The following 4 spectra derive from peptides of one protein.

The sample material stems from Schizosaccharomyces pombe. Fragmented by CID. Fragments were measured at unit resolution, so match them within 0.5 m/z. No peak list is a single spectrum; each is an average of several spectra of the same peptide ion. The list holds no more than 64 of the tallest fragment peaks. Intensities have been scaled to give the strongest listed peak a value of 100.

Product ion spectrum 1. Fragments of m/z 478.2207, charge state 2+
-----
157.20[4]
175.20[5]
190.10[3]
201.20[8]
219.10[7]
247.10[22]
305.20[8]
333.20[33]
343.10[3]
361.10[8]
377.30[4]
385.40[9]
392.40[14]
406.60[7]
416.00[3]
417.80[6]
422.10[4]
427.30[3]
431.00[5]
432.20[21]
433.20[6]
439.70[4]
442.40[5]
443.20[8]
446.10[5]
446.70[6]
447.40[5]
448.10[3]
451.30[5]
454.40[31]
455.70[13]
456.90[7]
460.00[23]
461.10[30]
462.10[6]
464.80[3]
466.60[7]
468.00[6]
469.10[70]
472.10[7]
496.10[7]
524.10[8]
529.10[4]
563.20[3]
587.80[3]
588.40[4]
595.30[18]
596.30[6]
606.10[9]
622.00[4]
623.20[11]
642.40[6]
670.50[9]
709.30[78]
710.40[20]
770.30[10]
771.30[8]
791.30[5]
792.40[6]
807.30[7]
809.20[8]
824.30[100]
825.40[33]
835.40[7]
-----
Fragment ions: 219.10 a2 | 247.10 b2 | 333.20 y2 | 343.10 b3-H2O | 361.10 b3 | 432.20 y3 | 433.20 y3 isotope | 469.10 p-H2O 2+ | 496.10 a4 | 524.10 b4 | 595.30 y4 | 596.30 y4 isotope | 606.10 b5-NH3 | 623.20 b5 | 709.30 y5 | 710.40 y5 isotope | 791.30 b6-H2O | 807.30 y6-NH3 | 809.20 b6 | 824.30 y6 | 825.40 y6 isotope
Candidate: MDNYVWK, probability 99%

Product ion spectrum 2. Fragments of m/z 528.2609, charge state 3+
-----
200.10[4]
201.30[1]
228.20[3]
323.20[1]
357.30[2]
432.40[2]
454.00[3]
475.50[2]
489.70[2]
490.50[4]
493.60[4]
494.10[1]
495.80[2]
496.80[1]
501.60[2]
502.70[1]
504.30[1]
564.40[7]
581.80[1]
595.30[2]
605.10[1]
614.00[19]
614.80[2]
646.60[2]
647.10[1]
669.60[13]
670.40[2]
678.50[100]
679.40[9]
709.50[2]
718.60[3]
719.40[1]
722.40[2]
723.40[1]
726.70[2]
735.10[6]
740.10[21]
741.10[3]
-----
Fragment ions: 200.10 a2 | 228.20 b2 | 490.50 y11 3+ | 564.40 y8 2+ | 614.00 y9 2+ | 669.60 y10-H2O 2+ | 678.50 y10 2+ | 709.50 y5 | 735.10 y11 2+
Candidate: NLEVRM(+15.99)DNYVWK, probability 99%

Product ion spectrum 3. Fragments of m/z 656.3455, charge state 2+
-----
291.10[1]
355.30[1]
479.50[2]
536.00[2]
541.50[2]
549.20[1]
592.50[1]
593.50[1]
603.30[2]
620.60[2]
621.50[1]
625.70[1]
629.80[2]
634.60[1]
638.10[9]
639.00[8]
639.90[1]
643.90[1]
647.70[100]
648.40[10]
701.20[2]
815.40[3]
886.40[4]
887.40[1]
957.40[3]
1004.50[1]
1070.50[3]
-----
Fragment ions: 291.10 y3 | 479.50 y9 2+ | 536.00 y10 2+ | 647.70 p-H2O 2+ | 815.40 y7 | 886.40 y8 | 887.40 y8 isotope | 957.40 y9 | 1070.50 y10
Candidate: QLLAANC(+57.02)HIGSK, probability 99%

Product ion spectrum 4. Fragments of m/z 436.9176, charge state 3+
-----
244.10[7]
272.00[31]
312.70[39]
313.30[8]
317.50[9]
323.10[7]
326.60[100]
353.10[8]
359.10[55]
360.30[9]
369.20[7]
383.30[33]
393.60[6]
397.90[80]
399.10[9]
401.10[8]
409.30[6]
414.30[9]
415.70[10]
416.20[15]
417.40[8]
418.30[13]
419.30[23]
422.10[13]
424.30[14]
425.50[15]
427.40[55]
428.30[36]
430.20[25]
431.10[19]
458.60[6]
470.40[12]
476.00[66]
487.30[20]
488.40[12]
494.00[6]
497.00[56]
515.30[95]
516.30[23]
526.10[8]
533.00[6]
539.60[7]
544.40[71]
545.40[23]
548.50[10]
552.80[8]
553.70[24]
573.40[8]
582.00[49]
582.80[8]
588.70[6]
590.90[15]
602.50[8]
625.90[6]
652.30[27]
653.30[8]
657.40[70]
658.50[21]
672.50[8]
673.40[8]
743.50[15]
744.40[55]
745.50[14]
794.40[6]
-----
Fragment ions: 244.10 b2 | 326.60 b6 2+ | 359.10 b3 | 360.30 b3 isotope | 383.30 b7 2+ | 397.90 y7 2+ | 416.20 b4 | 476.00 y9 2+ | 497.00 b9 2+ | 515.30 b5 | 516.30 b5 isotope | 544.40 y5 | 545.40 y5 isotope | 582.00 b11 2+ | 652.30 b6 | 653.30 b6 isotope | 657.40 y6 | 658.50 y6 isotope | 794.40 y7
Candidate: RSDGVHILNLGK, probability 99%

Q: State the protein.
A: Small ribosomal subunit protein uS2A (rps001, Q9Y7L8).

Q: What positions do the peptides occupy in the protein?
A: QLLAANCHIGSK (19-30), NLEVRMDNYVWK (31-42), MDNYVWK (36-42), RSDGVHILNLGK (44-55).

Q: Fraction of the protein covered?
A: Sequence coverage: 36/292 residues, 12%.